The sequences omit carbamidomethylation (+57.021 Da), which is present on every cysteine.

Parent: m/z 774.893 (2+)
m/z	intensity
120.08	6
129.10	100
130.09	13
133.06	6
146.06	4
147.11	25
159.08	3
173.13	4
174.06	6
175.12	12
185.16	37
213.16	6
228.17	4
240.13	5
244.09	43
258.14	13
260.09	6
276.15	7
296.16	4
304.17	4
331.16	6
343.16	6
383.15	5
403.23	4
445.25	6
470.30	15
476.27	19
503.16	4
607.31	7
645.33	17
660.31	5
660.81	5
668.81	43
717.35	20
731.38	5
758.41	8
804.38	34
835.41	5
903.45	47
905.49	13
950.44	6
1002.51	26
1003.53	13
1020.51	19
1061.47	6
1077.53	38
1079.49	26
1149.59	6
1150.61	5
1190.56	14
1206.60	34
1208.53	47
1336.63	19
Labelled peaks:
* 147.11 = y1
* 276.15 = y2
* 476.27 = y4
* 607.31 = y5
* 835.41 = y7
* 950.44 = y8
* 1079.49 = y9
* 1208.53 = y10
* 1336.63 = y11
* 668.81 = y11^2+
* 213.16 = b2
* 470.30 = b4
* 129.10 = y1-H2O
* 130.09 = y1-NH3
* 258.14 = y2-H2O
* 1061.47 = y9-H2O
* 660.31 = y11-NH3^2+
* 185.16 = a2
* 503.16 = internal EEDE
* 660.81 = y11-NH3^2+ 13C
ID: LVKEEDEVMSLEK
Estimated confidence: very high, 99%
Mods: none
Formula: C66H113N15O25S
Explained intensity: 49%
Order not fixed by the main ion series: L1-V2, E7-V8, S10-L11
Another precursor seems to contribute: ADTGEGDFLAEGGGVR (2+, m/z 775.86): y1 175.12, y5 445.25, y7 645.33, y8 758.41, y9 905.49, y10 1020.51, y11 1077.53

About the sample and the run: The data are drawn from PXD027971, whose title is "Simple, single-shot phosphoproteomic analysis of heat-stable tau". Organisms in this study: Macaca mulatta and Rattus norvegicus. Experimental condition: material: dorsolateral prefrontal cortex; time: 7 years of age; age group: young; extract: heat-stable fraction, total lysate (unenriched). The enzyme used for digestion was trypsin. Instrument: Q Exactive.